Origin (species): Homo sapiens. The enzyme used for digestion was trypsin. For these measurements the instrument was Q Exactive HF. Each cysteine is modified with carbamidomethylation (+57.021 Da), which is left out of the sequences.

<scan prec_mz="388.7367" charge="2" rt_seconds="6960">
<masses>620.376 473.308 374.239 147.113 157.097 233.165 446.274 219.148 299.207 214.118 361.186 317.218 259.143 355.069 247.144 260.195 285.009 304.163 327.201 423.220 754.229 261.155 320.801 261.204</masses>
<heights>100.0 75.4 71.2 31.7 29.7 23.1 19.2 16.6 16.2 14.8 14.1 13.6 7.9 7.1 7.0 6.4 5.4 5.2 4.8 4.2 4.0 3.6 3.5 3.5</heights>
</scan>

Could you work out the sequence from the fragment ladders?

The precursor ion at m/z 388.7367 carries charge 2+, so its neutral mass is 775.459 Da.

y series | from C-terminus | start H2O + H+ (19.018):
y1 147.113: +128.095 = K
y2 261.155: +114.042 = N
y3 374.239: +113.084 = L/I
y4 473.308: +99.069 = V
y5 620.376: +147.068 = F
Mass difference, last y ion to MH+: 156.09 = a gap that fits R, or G + V (order open)

Start at 1.007 (a proton) and follow the b series from the N-terminus:
b? 157.097: +156.090 = a gap that fits R, or G + V (order open)
b? 304.163: +147.066 = F

Result: <gap 156.090>FVLNK, incomplete where a mass is shown. Read L as L or I.

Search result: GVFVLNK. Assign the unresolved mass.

156.090: GV, 156.090 by calculation
The whole peptide comes to 775.459 Da, against 775.459 measured.

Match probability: 99%
Interpreted peaks:
ion	m/z
y1	147.113
b2	157.097
int. VF-CO	219.148
int. VF	247.144
y2	261.155
b3	304.163
int. VLN	327.201
y3	374.239
y4	473.308
y5	620.376